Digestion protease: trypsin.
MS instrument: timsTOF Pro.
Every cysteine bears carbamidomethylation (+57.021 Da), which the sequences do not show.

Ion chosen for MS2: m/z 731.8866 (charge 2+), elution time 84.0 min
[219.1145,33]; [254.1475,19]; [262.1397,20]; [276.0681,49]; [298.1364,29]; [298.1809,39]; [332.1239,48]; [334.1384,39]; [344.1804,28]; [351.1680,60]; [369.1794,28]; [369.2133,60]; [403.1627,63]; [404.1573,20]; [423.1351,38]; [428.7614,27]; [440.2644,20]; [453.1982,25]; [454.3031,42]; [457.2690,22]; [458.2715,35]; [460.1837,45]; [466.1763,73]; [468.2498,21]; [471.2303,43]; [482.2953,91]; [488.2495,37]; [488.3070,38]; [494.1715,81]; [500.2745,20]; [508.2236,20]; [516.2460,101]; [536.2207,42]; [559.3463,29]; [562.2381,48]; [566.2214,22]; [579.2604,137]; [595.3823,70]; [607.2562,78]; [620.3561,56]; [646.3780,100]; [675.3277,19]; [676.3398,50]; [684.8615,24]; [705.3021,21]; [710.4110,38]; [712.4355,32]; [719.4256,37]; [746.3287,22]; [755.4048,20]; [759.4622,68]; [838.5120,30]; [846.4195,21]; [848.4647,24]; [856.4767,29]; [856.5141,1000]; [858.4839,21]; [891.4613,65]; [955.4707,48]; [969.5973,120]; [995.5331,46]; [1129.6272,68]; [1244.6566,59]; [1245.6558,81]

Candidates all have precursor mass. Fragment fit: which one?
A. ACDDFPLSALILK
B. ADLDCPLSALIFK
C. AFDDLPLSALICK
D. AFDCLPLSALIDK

D
Matched fragment ions of the b and y series: 0 for A, 0 for B, 4 for C and 14 for D.

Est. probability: 0.99
What each peak is: 262.1397 [y2+], 488.3070 [y4+], 559.3463 [y5+], 646.3780 [y6+], 759.4622 [y7+], 856.5141 [y8+], 428.7614 [y8++], 969.5973 [y9+], 1129.6272 [y10+], 1244.6566 [y11+], 219.1145 [b2+], 334.1384 [b3+], 494.1715 [b4+], 607.2562 [b5+], 838.5120 [y8-H2O+], 466.1763 [a4+], 579.2604 [a5+], 369.2133 [int PLSA], 423.1351 [int FDC], 482.2953 [int PLSAL], 536.2207 [int FDCL], 595.3823 [int PLSALI], 1245.6558 [y11+ M+1]